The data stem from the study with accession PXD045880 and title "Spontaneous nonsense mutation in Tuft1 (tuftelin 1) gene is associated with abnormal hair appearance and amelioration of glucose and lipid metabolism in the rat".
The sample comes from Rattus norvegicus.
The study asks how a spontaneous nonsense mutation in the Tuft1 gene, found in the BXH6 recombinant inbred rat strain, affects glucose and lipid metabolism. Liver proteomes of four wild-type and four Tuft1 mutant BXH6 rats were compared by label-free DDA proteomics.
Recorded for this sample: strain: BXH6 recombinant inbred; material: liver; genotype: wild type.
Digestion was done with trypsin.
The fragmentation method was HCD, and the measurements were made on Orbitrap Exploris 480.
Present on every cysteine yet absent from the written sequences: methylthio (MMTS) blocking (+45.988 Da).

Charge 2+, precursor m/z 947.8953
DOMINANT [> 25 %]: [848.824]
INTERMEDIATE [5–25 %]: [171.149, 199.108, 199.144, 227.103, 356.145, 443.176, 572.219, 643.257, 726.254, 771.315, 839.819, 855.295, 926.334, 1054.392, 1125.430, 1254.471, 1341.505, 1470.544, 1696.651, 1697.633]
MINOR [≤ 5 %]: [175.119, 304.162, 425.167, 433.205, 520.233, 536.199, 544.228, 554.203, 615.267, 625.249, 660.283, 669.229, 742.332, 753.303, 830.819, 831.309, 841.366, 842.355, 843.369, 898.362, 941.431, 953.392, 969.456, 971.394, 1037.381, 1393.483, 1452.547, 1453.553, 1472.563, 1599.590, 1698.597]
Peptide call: VVPEESEAQAEGCSEER (prob. 99%)
Chemical formula: C74H119N21O33S2; Theoretical neutral mass: 1893.7721 Da; Share of listed intensity explained: 86%; Source protein: H/ACA ribonucleoprotein complex subunit 2 (Nhp2, A6HE60); Protein positions: 6-22; Measured neutral mass: 1893.776 Da
Identified fragments: a2 171.15, y1 175.12, PE-28 internal 199.11, b2 199.14, PE internal 227.10, y2 304.16, PEE internal 356.15, y3 433.21, PEES internal 443.18, y4 520.23, PEESE internal 572.22, PEESEA internal 643.26, y5 669.23, y6 726.25, y15-18(2+) 839.82, y15(2+) 848.82, y7 855.30, y16(2+) 898.36, y8 926.33, b9 969.46, y9 1054.39, y10 1125.43, y11 1254.47, y12 1341.51, y13-18 1452.55, y13-18 M+1 1453.55, y13 1470.54, y14 1599.59, y15 1696.65